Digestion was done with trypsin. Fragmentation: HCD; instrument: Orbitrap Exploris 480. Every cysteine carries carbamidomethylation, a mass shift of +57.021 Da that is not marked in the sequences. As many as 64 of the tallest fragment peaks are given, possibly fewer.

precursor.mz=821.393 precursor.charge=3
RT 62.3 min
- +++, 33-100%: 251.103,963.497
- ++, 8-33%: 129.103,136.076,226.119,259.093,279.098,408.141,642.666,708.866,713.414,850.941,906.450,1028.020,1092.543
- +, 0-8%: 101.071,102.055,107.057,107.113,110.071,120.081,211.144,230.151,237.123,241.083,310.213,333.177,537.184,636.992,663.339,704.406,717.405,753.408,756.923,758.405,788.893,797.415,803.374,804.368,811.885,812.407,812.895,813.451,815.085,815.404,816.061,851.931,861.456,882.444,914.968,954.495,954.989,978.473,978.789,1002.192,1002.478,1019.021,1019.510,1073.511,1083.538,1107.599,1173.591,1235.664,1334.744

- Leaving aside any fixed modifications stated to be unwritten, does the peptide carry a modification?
  No modifications to list.

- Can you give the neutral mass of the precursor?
  Result 2461.157 Da; calc: (m/z − 1.00728) × 3.

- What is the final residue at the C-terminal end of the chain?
  The residue is glutamate (E).

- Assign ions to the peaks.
  333.177  y3+ +KGE
663.339  y7+
1019.510  y10+ +LGW
1173.591  y12+ +PG
708.866  y14++ +SR
758.405  y15++ +V
850.941  y17++ +GQ
914.968  y18++ +Q
963.497  y19++ +P
1028.020  y20++ +E
1092.543  y21++ +E
279.098  b2+ +DY
408.141  b3+ +E
537.184  b4+ +E
906.450  y18-NH3++
954.495  y19-H2O++
954.989  y19-NH3++
1019.021  y20-H2O++
1083.538  y21-H2O++
251.103  a2+
226.119  PQ internal
230.151  TK internal
241.083  EE-H2O internal
259.093  EE internal
101.071  Q immonium
102.055  E immonium
136.076  Y immonium

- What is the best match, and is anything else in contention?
  DYEEPQGQVSRPGLGWTGATKGE, 0.99

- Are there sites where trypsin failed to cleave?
  1 found, after K21.

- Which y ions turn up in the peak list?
  y3, y7, y10, y12, y14, y15, y17, y18, y19, y20 and y21.